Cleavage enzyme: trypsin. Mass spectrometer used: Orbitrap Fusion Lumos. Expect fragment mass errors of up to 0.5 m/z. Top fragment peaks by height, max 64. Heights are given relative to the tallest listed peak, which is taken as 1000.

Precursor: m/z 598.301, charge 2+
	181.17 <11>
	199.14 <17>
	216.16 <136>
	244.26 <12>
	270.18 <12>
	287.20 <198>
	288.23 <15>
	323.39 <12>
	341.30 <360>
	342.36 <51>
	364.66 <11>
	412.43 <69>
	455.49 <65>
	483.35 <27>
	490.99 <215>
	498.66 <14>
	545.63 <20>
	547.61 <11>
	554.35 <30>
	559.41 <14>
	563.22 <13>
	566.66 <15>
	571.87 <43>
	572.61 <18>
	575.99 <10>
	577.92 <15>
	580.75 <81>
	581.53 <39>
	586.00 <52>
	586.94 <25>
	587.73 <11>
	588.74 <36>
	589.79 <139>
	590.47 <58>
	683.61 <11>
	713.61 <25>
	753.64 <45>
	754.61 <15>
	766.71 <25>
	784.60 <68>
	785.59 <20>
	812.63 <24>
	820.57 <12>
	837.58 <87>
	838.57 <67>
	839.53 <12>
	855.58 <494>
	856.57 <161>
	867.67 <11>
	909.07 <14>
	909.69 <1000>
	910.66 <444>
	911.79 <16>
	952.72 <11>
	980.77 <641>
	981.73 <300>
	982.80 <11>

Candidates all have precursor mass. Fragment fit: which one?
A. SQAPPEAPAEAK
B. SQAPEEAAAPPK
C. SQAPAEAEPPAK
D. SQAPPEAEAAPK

B. b and y ions matched: 9 for A, 17 for B, 10 for C and 11 for D.

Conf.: 99%
Annotation: {"y3": 341.30, "y4": 412.43, "y5": 483.35, "y6": 554.35, "y8": 812.63, "y9": 909.69, "y9++": 455.49, "y10": 980.77, "y10++": 490.99, "b2": 216.16, "b3": 287.20, "b7": 713.61, "b8": 784.60, "b9": 855.58, "b9-H2O": 837.58, "parent-H2O++": 589.79, "b8 isotope": 785.59, "b9 isotope": 856.57, "y9 isotope": 910.66, "y10 isotope": 981.73}